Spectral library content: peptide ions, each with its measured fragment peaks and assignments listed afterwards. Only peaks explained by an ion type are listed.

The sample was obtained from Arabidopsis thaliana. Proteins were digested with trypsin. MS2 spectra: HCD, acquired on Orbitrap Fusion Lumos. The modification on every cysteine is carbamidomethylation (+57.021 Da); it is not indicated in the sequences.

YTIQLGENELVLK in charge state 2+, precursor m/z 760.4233
mz=129.102 RelativeIntensity=215 ann=y1-H2O+
mz=136.076 RelativeIntensity=478 ann=imm. Y
mz=147.113 RelativeIntensity=181 ann=y1+
mz=237.124 RelativeIntensity=397 ann=a2+
mz=247.108 RelativeIntensity=399 ann=b2-H2O+
mz=260.197 RelativeIntensity=213 ann=y2+
mz=265.119 RelativeIntensity=464 ann=b2+
mz=325.188 RelativeIntensity=630 ann=internal TIQ-H2O
mz=343.198 RelativeIntensity=127 ann=internal TIQ
mz=357.177 RelativeIntensity=95 ann=internal NEL
mz=359.266 RelativeIntensity=160 ann=y3+
mz=360.192 RelativeIntensity=323 ann=b3-H2O+
mz=472.349 RelativeIntensity=103 ann=y4+
mz=488.249 RelativeIntensity=73 ann=b4-H2O+
mz=506.261 RelativeIntensity=130 ann=b4+
mz=562.821 RelativeIntensity=168 ann=y10-H2O++
mz=715.436 RelativeIntensity=137 ann=y6+
mz=844.475 RelativeIntensity=85 ann=y7+
mz=901.501 RelativeIntensity=999 ann=y8+
mz=1014.585 RelativeIntensity=724 ann=y9+
mz=1124.630 RelativeIntensity=75 ann=y10-H2O+
mz=1125.616 RelativeIntensity=316 ann=y10-NH3+
mz=1142.641 RelativeIntensity=316 ann=y10+
mz=1255.722 RelativeIntensity=167 ann=y11+
Estimated probability: 99%

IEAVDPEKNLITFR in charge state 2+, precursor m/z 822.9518
mz=175.119 RelativeIntensity=100 ann=y1+
mz=215.139 RelativeIntensity=269 ann=a2+
mz=227.103 RelativeIntensity=61 ann=internal PE
mz=243.134 RelativeIntensity=482 ann=b2+
mz=286.141 RelativeIntensity=57 ann=internal AVD
mz=314.171 RelativeIntensity=439 ann=b3+
mz=415.184 RelativeIntensity=55 ann=internal EAVD
mz=423.236 RelativeIntensity=85 ann=y3+
mz=528.266 RelativeIntensity=60 ann=b5+
mz=536.320 RelativeIntensity=57 ann=y4+
mz=559.323 RelativeIntensity=397 ann=y9++
mz=616.835 RelativeIntensity=115 ann=y10++
mz=649.405 RelativeIntensity=65 ann=y5+
mz=701.890 RelativeIntensity=191 ann=y12++
mz=763.447 RelativeIntensity=151 ann=y6+
mz=766.410 RelativeIntensity=90 ann=y13++
mz=766.911 RelativeIntensity=99 ann=y13++ iso1
mz=891.542 RelativeIntensity=154 ann=y7+
mz=1020.585 RelativeIntensity=76 ann=y8+
mz=1117.636 RelativeIntensity=999 ann=y9+
mz=1232.661 RelativeIntensity=337 ann=y10+
mz=1331.728 RelativeIntensity=73 ann=y11+
mz=1402.762 RelativeIntensity=97 ann=y12+
Estimated probability: 99%

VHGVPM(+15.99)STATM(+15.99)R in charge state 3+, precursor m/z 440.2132
mz=175.119 RelativeIntensity=136 ann=y1+
mz=237.135 RelativeIntensity=377 ann=b2+
mz=245.643 RelativeIntensity=579 ann=b5++
mz=294.157 RelativeIntensity=375 ann=b3+
mz=319.161 RelativeIntensity=110 ann=b6++
mz=322.154 RelativeIntensity=82 ann=y2+
mz=359.203 RelativeIntensity=198 ann=y3-CH4SO+
mz=365.229 RelativeIntensity=155 ann=a4+
mz=393.225 RelativeIntensity=999 ann=b4+
mz=423.203 RelativeIntensity=329 ann=y3+
mz=430.241 RelativeIntensity=596 ann=y4-CH4SO+
mz=454.703 RelativeIntensity=74 ann=y8-H2O++
mz=490.279 RelativeIntensity=225 ann=b5+
mz=494.241 RelativeIntensity=540 ann=y4+
mz=531.290 RelativeIntensity=222 ann=y5-CH4SO+
mz=595.288 RelativeIntensity=206 ann=y5+
mz=618.322 RelativeIntensity=417 ann=y6-CH4SO+
mz=637.313 RelativeIntensity=135 ann=b6+
mz=682.321 RelativeIntensity=285 ann=y6+
Estimated probability: 99%

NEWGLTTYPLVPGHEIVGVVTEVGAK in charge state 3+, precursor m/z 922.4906
mz=159.092 RelativeIntensity=520 ann=imm. W
mz=171.113 RelativeIntensity=107 ann=internal GL
mz=183.149 RelativeIntensity=156 ann=internal PL-CO
mz=211.144 RelativeIntensity=385 ann=internal PL
mz=216.098 RelativeIntensity=337 ann=a2+
mz=218.150 RelativeIntensity=76 ann=y2+
mz=226.083 RelativeIntensity=153 ann=b2-H2O+
mz=244.094 RelativeIntensity=462 ann=b2+
mz=261.124 RelativeIntensity=81 ann=internal YP
mz=275.172 RelativeIntensity=171 ann=y3+
mz=292.140 RelativeIntensity=92 ann=internal PGH
mz=310.213 RelativeIntensity=252 ann=internal PLV
mz=374.242 RelativeIntensity=114 ann=y4+
mz=421.184 RelativeIntensity=196 ann=internal PGHE
mz=430.173 RelativeIntensity=277 ann=b3+
mz=487.195 RelativeIntensity=342 ann=b4+
mz=534.269 RelativeIntensity=195 ann=internal PGHEI
mz=604.331 RelativeIntensity=136 ann=y6+
mz=633.337 RelativeIntensity=183 ann=internal PGHEIV
mz=669.377 RelativeIntensity=122 ann=y13++
mz=703.398 RelativeIntensity=148 ann=y7+
mz=746.414 RelativeIntensity=598 ann=y15++
mz=795.946 RelativeIntensity=127 ann=y16++
mz=859.491 RelativeIntensity=335 ann=y9+
mz=901.014 RelativeIntensity=314 ann=y18++
mz=958.557 RelativeIntensity=277 ann=y10+
mz=982.549 RelativeIntensity=85 ann=y19++
mz=1071.640 RelativeIntensity=187 ann=y11+
mz=1083.597 RelativeIntensity=82 ann=y21++
mz=1200.675 RelativeIntensity=243 ann=y12+
mz=1491.814 RelativeIntensity=999 ann=y15+
mz=1801.023 RelativeIntensity=145 ann=y18+
Estimated probability: 99%